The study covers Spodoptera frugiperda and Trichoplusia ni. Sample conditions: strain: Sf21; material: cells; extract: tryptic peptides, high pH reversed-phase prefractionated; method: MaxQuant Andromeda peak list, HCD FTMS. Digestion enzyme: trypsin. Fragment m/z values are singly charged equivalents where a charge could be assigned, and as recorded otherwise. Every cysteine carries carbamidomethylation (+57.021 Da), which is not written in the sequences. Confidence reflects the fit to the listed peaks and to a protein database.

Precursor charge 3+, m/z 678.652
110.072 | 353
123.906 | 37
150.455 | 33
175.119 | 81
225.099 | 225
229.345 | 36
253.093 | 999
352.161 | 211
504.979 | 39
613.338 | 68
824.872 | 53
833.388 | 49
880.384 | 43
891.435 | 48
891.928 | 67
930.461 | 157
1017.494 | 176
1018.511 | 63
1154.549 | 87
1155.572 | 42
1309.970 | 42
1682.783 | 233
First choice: DHVGQNTQHSTTDSHITR
P(correct): 90%
Chemical formula: C81H128N30O32
Calculated monoisotopic mass: 2032.9311 Da
Bond coverage: 7 of 17
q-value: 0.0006
Neutral mass: 2032.934 Da
Residues the ladder does not order: D1-H2, G4-Q8, T11-D13, S14-T17
Interpreted peaks: 253.093 [b2], 110.072 [imm. H], 1682.783 [y15], 225.099 [a2], 352.161 [b3], 1017.494 [y9], 930.461 [y8], 1154.549 [y10], 175.119 [y1], 613.338 [y5], 833.388 [y15-17^2], 891.435 [y16^2], 880.384 [b8]